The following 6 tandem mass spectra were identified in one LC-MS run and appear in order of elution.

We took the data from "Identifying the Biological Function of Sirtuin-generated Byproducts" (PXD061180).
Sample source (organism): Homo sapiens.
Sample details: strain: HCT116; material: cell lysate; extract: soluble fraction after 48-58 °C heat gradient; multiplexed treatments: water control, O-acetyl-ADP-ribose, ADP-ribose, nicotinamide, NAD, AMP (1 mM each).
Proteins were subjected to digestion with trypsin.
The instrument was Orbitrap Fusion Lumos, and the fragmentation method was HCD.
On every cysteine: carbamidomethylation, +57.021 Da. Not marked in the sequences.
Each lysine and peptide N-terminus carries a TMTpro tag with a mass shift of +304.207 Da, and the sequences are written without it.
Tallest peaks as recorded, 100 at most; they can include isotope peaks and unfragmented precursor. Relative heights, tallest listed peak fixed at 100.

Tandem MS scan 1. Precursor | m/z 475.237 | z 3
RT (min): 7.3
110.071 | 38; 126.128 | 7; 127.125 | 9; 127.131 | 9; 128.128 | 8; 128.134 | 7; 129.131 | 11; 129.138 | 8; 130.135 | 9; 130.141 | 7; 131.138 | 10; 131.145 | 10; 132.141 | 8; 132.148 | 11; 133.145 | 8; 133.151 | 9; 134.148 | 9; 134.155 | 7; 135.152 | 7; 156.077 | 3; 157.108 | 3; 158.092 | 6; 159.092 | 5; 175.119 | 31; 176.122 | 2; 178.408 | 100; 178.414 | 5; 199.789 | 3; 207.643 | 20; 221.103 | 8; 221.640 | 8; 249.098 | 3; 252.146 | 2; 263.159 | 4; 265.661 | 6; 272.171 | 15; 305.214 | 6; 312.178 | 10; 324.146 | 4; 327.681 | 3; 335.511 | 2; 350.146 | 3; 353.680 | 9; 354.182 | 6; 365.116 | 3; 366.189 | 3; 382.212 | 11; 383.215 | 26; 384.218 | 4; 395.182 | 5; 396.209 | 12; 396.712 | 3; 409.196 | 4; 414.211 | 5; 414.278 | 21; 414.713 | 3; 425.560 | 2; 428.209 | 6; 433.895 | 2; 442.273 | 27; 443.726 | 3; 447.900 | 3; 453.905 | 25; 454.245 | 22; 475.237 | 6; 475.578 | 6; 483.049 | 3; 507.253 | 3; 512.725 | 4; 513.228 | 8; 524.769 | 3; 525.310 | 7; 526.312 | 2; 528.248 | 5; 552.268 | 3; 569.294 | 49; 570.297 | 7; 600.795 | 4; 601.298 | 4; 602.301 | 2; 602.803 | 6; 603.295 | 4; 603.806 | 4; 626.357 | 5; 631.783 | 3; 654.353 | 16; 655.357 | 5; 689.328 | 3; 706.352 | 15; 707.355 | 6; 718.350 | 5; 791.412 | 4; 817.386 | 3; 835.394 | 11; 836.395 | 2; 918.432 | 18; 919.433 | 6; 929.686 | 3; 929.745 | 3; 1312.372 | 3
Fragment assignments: 175.119 is y1 +R; 312.178 is y2 +H; 383.215 is y3 +A; 569.294 is y4 +W; 706.352 is y5 +H; 353.680 is y5++; 835.394 is y6 +E; 442.273 is b1 +H; 221.640 is b1++; 718.350 is b3 +M[+15.9949]E; 428.209 is b4++ +H; 157.108 is y1-H2O; 158.092 is y1-NH3; 366.189 is y3-NH3; 552.268 is y4-NH3; 689.328 is y5-NH3; 817.386 is y6-H2O; 409.196 is y6-H2O++; 918.432 is y7-CH4SO; 525.310 is b2-CH4SO; 654.353 is b3-CH4SO; 791.412 is b4-CH4SO; 414.278 is a1; 453.905 is precursor-CH4SO+++; 475.237 is precursor+++; 324.146 is int. HW; 395.182 is int. HWA; 110.071 is Imm-H; 159.092 is Imm-W; 305.214 is whole tag; 126.128 is reporter ion; 127.125 is reporter ion; 127.131 is reporter ion; 128.128 is reporter ion; 128.134 is reporter ion; 129.131 is reporter ion; 129.138 is reporter ion; 130.135 is reporter ion; 130.141 is reporter ion; 131.138 is reporter ion; 131.145 is reporter ion; 132.141 is reporter ion; 132.148 is reporter ion; 133.145 is reporter ion; 133.151 is reporter ion; 134.148 is reporter ion; 134.155 is reporter ion; 135.152 is reporter ion; 176.122 is y1 iso1; 354.182 is y5++ iso1; 384.218 is y3 iso1; 526.312 is b2-CH4SO iso1; 570.297 is y4 iso1; 655.357 is b3-CH4SO iso1; 707.355 is y5 iso1; 836.395 is y6 iso1; 919.433 is y7-CH4SO iso1
Candidates, best first:
1. HM[+15.9949]EHWAHR | 0.99

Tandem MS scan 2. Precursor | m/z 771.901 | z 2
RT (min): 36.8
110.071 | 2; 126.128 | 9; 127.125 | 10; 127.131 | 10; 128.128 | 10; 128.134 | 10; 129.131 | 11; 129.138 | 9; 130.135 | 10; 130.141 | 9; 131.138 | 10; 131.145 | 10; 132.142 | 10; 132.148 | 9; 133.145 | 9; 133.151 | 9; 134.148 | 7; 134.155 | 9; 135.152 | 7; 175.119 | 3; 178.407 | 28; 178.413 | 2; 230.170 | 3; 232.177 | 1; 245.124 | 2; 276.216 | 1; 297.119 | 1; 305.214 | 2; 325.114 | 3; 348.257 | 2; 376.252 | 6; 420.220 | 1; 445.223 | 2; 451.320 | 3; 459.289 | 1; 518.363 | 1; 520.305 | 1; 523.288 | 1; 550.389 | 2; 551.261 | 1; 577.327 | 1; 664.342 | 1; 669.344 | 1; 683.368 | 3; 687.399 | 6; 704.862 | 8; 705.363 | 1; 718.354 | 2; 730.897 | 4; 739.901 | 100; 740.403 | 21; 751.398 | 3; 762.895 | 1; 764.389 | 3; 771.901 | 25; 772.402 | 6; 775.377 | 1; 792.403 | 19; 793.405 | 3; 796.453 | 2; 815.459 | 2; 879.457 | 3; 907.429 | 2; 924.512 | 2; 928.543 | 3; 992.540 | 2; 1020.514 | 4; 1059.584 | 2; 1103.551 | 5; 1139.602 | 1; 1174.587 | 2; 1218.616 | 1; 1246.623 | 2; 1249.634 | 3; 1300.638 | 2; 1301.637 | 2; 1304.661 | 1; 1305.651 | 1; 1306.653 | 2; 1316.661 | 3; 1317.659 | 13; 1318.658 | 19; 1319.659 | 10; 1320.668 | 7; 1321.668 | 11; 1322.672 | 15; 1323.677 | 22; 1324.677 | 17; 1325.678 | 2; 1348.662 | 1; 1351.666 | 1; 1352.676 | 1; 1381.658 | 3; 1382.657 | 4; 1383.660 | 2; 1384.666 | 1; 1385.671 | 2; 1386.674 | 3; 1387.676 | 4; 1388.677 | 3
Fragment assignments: 175.119 is y1 +R; 420.220 is y4 +GTS; 551.261 is y5 +M; 664.342 is y6 +L; 792.403 is y7 +Q; 907.429 is y8 +D; 1020.514 is y9 +L; 376.252 is b1 +A; 523.288 is b2 +M[+15.9949]; 751.398 is b4 +LD; 879.457 is b5 +Q; 992.540 is b6 +L; 245.124 is y2-NH3; 775.377 is y7-NH3; 1103.551 is y10-CH4SO; 459.289 is b2-CH4SO; 687.399 is b4-CH4SO; 815.459 is b5-CH4SO; 928.543 is b6-CH4SO; 1059.584 is b7-CH4SO; 1351.666 is b10-NH3; 348.257 is a1; 739.901 is precursor-CH4SO++; 762.895 is precursor-H2O++; 771.901 is precursor++; 305.214 is whole tag; 126.128 is reporter ion; 127.125 is reporter ion; 127.131 is reporter ion; 128.128 is reporter ion; 128.134 is reporter ion; 129.131 is reporter ion; 129.138 is reporter ion; 130.135 is reporter ion; 130.141 is reporter ion; 131.138 is reporter ion; 131.145 is reporter ion; 132.142 is reporter ion; 132.148 is reporter ion; 133.145 is reporter ion; 133.151 is reporter ion; 134.148 is reporter ion; 134.155 is reporter ion; 135.152 is reporter ion; 740.403 is precursor-CH4SO++ iso1; 772.402 is precursor++ iso1; 793.405 is y7 iso1; 1352.676 is b10-NH3 iso1
Candidates, best first:
1. AM[+15.9949]LDQLMGTSR | 0.90

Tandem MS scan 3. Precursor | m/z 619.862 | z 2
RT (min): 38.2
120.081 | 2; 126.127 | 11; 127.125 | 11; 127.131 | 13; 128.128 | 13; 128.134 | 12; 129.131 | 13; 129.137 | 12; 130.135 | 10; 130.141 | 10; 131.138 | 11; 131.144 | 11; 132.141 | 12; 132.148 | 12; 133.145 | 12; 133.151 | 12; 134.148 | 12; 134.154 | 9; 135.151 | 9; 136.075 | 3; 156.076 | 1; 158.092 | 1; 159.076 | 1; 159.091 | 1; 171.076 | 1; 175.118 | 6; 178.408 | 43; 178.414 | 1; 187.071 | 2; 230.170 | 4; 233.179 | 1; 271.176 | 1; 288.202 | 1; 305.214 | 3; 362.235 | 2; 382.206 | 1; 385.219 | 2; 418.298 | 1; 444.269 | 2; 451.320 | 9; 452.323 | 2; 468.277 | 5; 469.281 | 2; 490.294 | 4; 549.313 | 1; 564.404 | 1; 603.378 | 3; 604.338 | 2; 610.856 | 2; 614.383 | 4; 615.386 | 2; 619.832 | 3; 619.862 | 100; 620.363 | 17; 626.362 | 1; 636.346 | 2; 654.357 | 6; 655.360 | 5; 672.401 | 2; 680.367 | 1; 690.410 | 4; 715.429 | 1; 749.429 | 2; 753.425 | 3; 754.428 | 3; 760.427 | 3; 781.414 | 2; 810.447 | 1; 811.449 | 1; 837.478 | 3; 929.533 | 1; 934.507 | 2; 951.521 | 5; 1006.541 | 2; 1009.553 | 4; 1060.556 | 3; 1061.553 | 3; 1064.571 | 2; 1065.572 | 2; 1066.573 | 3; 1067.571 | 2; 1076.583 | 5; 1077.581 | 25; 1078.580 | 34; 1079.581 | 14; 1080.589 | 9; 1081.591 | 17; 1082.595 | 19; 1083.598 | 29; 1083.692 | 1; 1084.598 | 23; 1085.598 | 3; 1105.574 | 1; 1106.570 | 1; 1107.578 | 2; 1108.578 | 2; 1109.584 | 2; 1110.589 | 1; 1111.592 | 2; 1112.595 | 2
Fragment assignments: 175.118 is y1 +R; 288.202 is y2 +L; 549.313 is y4 +FN; 636.346 is y5 +S; 749.429 is y6 +L; 362.235 is b1 +G; 490.294 is b2 +Q; 603.378 is b3 +L; 690.410 is b4 +S; 837.478 is b5 +F; 951.521 is b6 +N; 158.092 is y1-NH3; 271.176 is y2-NH3; 385.219 is y3-NH3; 672.401 is b4-H2O; 610.856 is precursor-H2O++; 619.862 is precursor++; 120.081 is Imm-F; 305.214 is whole tag; 126.127 is reporter ion; 127.125 is reporter ion; 127.131 is reporter ion; 128.128 is reporter ion; 128.134 is reporter ion; 129.131 is reporter ion; 129.137 is reporter ion; 130.135 is reporter ion; 130.141 is reporter ion; 131.138 is reporter ion; 131.144 is reporter ion; 132.141 is reporter ion; 132.148 is reporter ion; 133.145 is reporter ion; 133.151 is reporter ion; 134.148 is reporter ion; 134.154 is reporter ion; 135.151 is reporter ion; 620.363 is precursor++ iso1
Candidates, best first:
1. GQLSFNLR | 0.90

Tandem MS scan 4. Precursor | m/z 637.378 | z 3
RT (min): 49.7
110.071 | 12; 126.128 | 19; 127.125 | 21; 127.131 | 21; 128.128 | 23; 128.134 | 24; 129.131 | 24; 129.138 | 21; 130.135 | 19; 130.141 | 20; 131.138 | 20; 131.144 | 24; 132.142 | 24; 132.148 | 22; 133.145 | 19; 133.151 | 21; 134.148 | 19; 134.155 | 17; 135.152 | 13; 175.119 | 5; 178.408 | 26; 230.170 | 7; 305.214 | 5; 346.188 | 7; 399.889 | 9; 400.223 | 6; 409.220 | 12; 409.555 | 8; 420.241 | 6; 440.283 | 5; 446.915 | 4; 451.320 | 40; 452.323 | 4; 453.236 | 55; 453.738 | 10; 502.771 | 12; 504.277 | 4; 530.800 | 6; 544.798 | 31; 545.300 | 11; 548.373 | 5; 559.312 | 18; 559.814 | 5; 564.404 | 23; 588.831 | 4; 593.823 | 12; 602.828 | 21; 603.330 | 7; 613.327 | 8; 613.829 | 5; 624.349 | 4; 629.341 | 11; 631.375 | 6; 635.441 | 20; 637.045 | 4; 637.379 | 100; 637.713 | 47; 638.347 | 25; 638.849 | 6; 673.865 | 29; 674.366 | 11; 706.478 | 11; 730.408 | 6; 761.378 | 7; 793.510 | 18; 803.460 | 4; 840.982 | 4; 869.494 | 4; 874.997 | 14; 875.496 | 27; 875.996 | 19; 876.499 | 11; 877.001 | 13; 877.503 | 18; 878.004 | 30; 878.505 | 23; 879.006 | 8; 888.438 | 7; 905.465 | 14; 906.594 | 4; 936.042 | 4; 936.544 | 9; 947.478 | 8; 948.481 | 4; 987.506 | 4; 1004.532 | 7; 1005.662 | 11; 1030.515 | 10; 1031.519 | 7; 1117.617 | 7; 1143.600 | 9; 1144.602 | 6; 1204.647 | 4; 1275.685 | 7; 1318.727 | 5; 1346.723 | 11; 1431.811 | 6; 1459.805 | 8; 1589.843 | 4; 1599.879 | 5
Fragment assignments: 451.320 is y1 +K; 564.404 is y2 +L; 635.441 is y3 +A; 706.478 is y4 +A; 793.510 is y5 +S; 906.594 is y6 +L; 1005.662 is y7 +V; 420.241 is b1 +D; 346.188 is b3++ +RD; 905.465 is b5 +VD; 453.236 is b5++; 1004.532 is b6 +V; 502.771 is b6++; 1117.617 is b7 +L; 559.312 is b7++; 1204.647 is b8 +S; 602.828 is b8++; 1275.685 is b9 +A; 1346.723 is b10 +A; 673.865 is b10++; 1459.805 is b11 +L; 730.408 is b11++; 888.438 is b5-NH3; 987.506 is b6-NH3; 593.823 is b8-H2O++; 629.341 is b9-H2O++; 1318.727 is a10; 1431.811 is a11; 631.375 is precursor-H2O+++; 637.379 is precursor+++; 305.214 is whole tag; 126.128 is reporter ion; 127.125 is reporter ion; 127.131 is reporter ion; 128.128 is reporter ion; 128.134 is reporter ion; 129.131 is reporter ion; 129.138 is reporter ion; 130.135 is reporter ion; 130.141 is reporter ion; 131.138 is reporter ion; 131.144 is reporter ion; 132.142 is reporter ion; 132.148 is reporter ion; 133.145 is reporter ion; 133.151 is reporter ion; 134.148 is reporter ion; 134.155 is reporter ion; 135.152 is reporter ion; 452.323 is y1 iso1; 453.738 is b5++ iso1; 559.814 is b7++ iso1; 603.330 is b8++ iso1; 637.713 is precursor+++ iso1; 674.366 is b10++ iso1
Candidates, best first:
1. DRDVDVLSAALK | 0.99

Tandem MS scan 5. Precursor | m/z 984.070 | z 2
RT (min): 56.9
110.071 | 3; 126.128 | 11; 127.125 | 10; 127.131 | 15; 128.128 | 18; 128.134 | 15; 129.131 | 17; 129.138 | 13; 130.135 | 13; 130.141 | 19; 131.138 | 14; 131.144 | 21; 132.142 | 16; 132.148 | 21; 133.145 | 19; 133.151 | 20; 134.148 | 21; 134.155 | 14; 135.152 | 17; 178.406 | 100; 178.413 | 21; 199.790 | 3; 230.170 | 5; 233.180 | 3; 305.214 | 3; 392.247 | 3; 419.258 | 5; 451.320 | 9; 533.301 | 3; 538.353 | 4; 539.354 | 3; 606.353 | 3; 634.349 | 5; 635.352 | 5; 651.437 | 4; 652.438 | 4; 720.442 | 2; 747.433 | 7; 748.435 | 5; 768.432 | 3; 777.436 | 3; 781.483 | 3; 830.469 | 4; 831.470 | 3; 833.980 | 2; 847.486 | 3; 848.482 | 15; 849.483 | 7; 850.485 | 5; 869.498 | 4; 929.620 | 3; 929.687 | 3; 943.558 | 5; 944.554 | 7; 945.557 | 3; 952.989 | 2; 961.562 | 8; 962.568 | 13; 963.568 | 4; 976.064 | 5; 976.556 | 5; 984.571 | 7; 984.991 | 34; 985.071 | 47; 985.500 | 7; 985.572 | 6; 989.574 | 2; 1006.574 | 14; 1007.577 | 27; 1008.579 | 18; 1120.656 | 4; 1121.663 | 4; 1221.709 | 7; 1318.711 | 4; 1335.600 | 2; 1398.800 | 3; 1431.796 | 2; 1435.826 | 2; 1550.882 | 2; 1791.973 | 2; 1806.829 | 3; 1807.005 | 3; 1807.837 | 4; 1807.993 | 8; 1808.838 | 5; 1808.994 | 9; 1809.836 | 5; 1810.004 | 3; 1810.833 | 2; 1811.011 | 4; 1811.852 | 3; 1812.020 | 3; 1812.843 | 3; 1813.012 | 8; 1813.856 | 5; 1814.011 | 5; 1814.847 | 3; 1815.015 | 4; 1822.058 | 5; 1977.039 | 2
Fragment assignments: 451.320 is y1 +K; 538.353 is y2 +S; 651.437 is y3 +L; 1006.574 is y6 +PEE; 419.258 is b1 +N; 533.301 is b2 +N; 634.349 is b3 +T; 747.433 is b4 +L; 848.482 is b5 +T; 961.562 is b6 +L; 830.469 is b5-H2O; 943.558 is b6-H2O; 606.353 is a3; 305.214 is whole tag; 126.128 is reporter ion; 127.125 is reporter ion; 127.131 is reporter ion; 128.128 is reporter ion; 128.134 is reporter ion; 129.131 is reporter ion; 129.138 is reporter ion; 130.135 is reporter ion; 130.141 is reporter ion; 131.138 is reporter ion; 131.144 is reporter ion; 132.142 is reporter ion; 132.148 is reporter ion; 133.145 is reporter ion; 133.151 is reporter ion; 134.148 is reporter ion; 134.155 is reporter ion; 135.152 is reporter ion; 539.354 is y2 iso1; 748.435 is b4 iso1; 831.470 is b5-H2O iso1; 849.483 is b5 iso1; 850.485 is b5 iso2
Candidates, best first:
1. NNTLTLPEELSK | 0.99

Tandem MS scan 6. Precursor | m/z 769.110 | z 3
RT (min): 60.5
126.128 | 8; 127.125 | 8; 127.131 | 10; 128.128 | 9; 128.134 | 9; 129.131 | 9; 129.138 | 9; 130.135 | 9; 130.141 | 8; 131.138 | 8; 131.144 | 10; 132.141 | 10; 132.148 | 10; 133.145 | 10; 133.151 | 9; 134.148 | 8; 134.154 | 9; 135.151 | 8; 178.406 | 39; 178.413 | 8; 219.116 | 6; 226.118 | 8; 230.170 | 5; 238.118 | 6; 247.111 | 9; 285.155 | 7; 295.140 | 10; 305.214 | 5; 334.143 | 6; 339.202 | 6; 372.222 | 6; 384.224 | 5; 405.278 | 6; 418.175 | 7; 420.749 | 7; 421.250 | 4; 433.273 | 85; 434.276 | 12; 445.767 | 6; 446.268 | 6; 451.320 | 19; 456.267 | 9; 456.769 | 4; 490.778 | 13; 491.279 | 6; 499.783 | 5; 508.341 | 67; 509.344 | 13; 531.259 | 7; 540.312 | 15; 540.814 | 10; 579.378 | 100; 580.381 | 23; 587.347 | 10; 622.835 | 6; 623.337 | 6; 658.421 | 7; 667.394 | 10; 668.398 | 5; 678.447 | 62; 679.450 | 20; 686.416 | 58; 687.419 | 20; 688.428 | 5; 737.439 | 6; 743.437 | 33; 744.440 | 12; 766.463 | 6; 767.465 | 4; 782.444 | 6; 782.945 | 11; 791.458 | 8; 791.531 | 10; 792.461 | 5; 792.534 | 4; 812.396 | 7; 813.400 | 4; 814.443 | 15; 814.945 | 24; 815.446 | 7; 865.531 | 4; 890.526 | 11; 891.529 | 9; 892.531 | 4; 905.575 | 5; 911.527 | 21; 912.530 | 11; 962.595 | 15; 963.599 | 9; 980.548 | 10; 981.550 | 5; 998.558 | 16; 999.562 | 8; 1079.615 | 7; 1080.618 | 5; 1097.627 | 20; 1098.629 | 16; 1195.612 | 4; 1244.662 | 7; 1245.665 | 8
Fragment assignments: 451.320 is y1 +K; 508.341 is y2 +G; 579.378 is y3 +A; 678.447 is y4 +V; 791.531 is y5 +L; 905.575 is y6 +N; 962.595 is y7 +G; 433.273 is b1 +Q; 587.347 is b3 +PG; 686.416 is b4 +V; 743.437 is b5 +G; 911.527 is b7 +PA; 998.558 is b8 +S; 1097.627 is b9 +V; 1244.662 is b10 +M[+15.9949]; 980.548 is b8-H2O; 1079.615 is b9-H2O; 405.278 is a1; 658.421 is a4; 219.116 is int. VM[+15.9949]-CO; 226.118 is int. GPA; 247.111 is int. VM[+15.9949]; 285.155 is int. GNL; 334.143 is int. SVM[+15.9949]; 384.224 is int. VGNL; 418.175 is int. M[+15.9949]VGN; 305.214 is whole tag; 126.128 is reporter ion; 127.125 is reporter ion; 127.131 is reporter ion; 128.128 is reporter ion; 128.134 is reporter ion; 129.131 is reporter ion; 129.138 is reporter ion; 130.135 is reporter ion; 130.141 is reporter ion; 131.138 is reporter ion; 131.144 is reporter ion; 132.141 is reporter ion; 132.148 is reporter ion; 133.145 is reporter ion; 133.151 is reporter ion; 134.148 is reporter ion; 134.154 is reporter ion; 135.151 is reporter ion; 434.276 is b1 iso1; 509.344 is y2 iso1; 580.381 is y3 iso1; 679.450 is y4 iso1; 687.419 is b4 iso1; 688.428 is b4 iso2; 744.440 is b5 iso1; 792.534 is y5 iso1; 912.530 is b7 iso1; 963.599 is y7 iso1; 981.550 is b8-H2O iso1; 999.562 is b8 iso1; 1080.618 is b9-H2O iso1; 1098.629 is b9 iso1; 1245.665 is b10 iso1
Candidates, best first:
1. QPGVGPASVM[+15.9949]VGNLVAGK | 0.99
Likely interfering peptide: QASTVVFSDTVVVSEK (3+), giving 667.394 is y3; 766.463 is y4; 791.458 is b5; 865.531 is y5; 890.526 is b6